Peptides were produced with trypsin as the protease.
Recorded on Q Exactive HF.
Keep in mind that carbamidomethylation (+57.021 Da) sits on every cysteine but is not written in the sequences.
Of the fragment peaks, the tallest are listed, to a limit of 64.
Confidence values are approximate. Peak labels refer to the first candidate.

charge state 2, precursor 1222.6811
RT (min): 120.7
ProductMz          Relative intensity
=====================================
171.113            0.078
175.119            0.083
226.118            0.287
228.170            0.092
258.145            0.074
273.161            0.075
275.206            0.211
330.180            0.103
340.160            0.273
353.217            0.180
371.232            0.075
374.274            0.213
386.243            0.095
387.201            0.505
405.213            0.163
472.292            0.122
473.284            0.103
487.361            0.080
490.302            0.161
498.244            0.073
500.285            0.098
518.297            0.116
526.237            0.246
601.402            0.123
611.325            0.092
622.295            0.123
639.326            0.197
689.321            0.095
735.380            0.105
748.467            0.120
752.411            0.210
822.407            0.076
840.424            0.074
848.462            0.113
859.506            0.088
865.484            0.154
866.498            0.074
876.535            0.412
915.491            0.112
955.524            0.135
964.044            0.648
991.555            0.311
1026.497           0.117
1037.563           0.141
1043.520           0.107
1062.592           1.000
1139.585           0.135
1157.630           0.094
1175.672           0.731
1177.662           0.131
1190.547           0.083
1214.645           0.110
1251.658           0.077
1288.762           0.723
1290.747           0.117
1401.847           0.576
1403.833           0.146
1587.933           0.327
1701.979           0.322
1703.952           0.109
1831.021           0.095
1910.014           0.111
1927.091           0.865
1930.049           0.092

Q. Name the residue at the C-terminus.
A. Lysine [K].

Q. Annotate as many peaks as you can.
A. y2 +KK = 275.206, y3 +V = 374.274, y4 +I = 487.361, y5 +N = 601.402, y6 +F = 748.467, y7 +Q = 876.535, y8 +D = 991.555, y9 +A = 1062.592, y10 +I = 1175.672, y11 +L = 1288.762, y12 +L = 1401.847, y13 +W = 1587.933, y14 +N = 1701.979, y16 +PQ = 1927.091, y16^2 = 964.044, y17^2 +F = 1037.563, b2 +LG = 171.113, b4 +LS = 371.232, b5 +F = 518.297, b9 = 1043.520, y7-NH3 = 859.506, y16-NH3^2 = 955.524, y20-NH3^2 = 1157.630, b4-H2O = 353.217, b5-H2O = 500.285, b8-NH3 = 840.424, b9-NH3 = 1026.497, b10-NH3 = 1139.585, a5 = 490.302, internal PQ = 226.118, internal VK = 228.170, internal GLS = 258.145, internal PQN = 340.160, internal GLSF = 405.213, internal PQNW = 526.237, internal PQNWL = 639.326, internal PQNWLL = 752.411

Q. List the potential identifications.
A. LGLSFPQNWLLIADQFNIVKK 0.90

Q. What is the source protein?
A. Spore peptidoglycan hydrolase (BATR1942_18690, A0ABN3ZFU9), residues 403 to 423.